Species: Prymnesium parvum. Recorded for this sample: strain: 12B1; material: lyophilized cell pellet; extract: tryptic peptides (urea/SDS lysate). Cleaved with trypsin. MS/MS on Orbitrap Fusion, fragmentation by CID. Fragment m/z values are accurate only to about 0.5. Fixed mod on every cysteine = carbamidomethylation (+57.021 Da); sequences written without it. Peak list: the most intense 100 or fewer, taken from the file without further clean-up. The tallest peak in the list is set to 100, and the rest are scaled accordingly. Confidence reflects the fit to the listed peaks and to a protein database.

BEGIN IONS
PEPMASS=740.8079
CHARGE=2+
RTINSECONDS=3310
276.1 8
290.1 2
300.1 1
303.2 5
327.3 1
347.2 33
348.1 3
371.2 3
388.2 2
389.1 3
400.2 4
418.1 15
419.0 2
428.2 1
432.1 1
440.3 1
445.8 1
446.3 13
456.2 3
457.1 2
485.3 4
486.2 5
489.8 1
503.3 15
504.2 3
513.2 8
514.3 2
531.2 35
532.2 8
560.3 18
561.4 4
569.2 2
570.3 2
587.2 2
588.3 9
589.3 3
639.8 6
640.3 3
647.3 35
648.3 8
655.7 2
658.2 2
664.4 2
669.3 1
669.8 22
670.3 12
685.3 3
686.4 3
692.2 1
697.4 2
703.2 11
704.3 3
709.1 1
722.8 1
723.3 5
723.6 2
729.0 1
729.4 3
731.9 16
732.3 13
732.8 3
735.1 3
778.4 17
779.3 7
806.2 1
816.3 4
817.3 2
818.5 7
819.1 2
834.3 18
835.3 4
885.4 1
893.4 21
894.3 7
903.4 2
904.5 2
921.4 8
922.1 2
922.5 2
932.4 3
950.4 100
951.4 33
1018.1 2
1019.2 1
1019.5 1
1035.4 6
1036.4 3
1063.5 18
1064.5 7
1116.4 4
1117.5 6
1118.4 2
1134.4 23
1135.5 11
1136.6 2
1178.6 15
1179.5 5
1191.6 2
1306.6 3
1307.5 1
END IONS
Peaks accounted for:
  347.2 y3
  446.3 y4
  560.3 y5
  647.3 y6
  778.4 y7
  893.4 y8
  950.4 y9
  1063.5 y10
  1178.6 y11
  669.8 y12(2+)
  303.2 b3
  418.1 b4
  531.2 b5
  588.3 b6
  703.2 b7
  834.3 b8
  921.4 b9
  1035.4 b10
  1134.4 b11
  1306.6 b13
  932.4 y9-H2O
  400.2 b4-H2O
  513.2 b5-H2O
  685.3 b7-H2O
  816.3 b8-H2O
  903.4 b9-H2O
  1116.4 b11-H2O
  1117.5 b11-NH3
  503.3 a5
  731.9 parent-H2O(2+)
  419.0 b4 isotope
  514.3 b5-H2O isotope
  561.4 y5 isotope
  589.3 b6 isotope
  648.3 y6 isotope
  704.3 b7 isotope
  779.3 y7 isotope
  817.3 b8-H2O isotope
  835.3 b8 isotope
  894.3 y8 isotope
  951.4 y9 isotope
  1036.4 b10 isotope
  1064.5 y10 isotope
  1118.4 b11-NH3 isotope
  1135.5 b11 isotope
  1179.5 y11 isotope
  1307.5 b13 isotope
Proposed sequence: AACDIGDMSNVGDR (99%)
Mods: only the fixed ones | Calculated monoisotopic mass: 1479.6082 Da | Backbone bonds with an ion: 11 of 13 | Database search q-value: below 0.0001 | Organism: Prymnesium parvum | Observed mass: 1479.601 Da | Order taken from the database: G12-D13